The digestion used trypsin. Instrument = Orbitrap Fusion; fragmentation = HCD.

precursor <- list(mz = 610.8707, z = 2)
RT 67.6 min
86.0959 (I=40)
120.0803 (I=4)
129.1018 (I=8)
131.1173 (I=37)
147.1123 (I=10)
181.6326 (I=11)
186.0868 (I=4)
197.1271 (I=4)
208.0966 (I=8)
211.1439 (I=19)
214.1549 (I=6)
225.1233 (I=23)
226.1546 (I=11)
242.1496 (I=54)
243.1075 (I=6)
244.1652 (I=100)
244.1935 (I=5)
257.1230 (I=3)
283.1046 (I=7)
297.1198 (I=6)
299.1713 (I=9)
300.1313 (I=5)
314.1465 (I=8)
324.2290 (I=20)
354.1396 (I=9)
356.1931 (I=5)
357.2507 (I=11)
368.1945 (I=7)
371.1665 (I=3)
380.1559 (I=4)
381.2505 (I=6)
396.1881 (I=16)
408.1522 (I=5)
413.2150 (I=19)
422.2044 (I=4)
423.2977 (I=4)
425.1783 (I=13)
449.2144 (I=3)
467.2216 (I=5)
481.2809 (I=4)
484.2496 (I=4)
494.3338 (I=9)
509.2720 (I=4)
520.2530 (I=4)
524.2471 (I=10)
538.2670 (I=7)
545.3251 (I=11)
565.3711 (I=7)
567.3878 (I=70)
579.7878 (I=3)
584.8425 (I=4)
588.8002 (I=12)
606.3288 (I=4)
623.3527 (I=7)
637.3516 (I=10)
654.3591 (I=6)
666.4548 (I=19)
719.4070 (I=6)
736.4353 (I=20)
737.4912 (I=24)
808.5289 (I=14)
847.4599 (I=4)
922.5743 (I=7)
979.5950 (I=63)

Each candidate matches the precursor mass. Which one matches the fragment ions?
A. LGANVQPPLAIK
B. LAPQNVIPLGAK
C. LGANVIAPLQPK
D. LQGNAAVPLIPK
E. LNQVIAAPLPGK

Result: D, LQGNAAVPLIPK.

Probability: 99%
What each peak is: imm(L/I) (86.0959); y1-H2O (129.1018); y1 (147.1123); int QG (186.0868); int VP (197.1271); int PL (211.1439); a2 (214.1549); b2-NH3 (225.1233); y2-H2O (226.1546); b2 (242.1496); int GNA (243.1075); y2 (244.1652); int NAA (257.1230); b3 (299.1713); int QGN (300.1313); int GNAA (314.1465); int PLI (324.2290); int NAAV (356.1931); y3 (357.2507); int QGNA (371.1665); int AVPL (381.2505); b4-NH3 (396.1881); b4 (413.2150); int VPLI (423.2977); b5-NH3 (467.2216); b5 (484.2496); b6-NH3 (538.2670); y5 (567.3878); b7 (654.3591); y6 (666.4548); y7 (737.4912); y8 (808.5289); b9-NH3 (847.4599); y9 (922.5743); y10 (979.5950)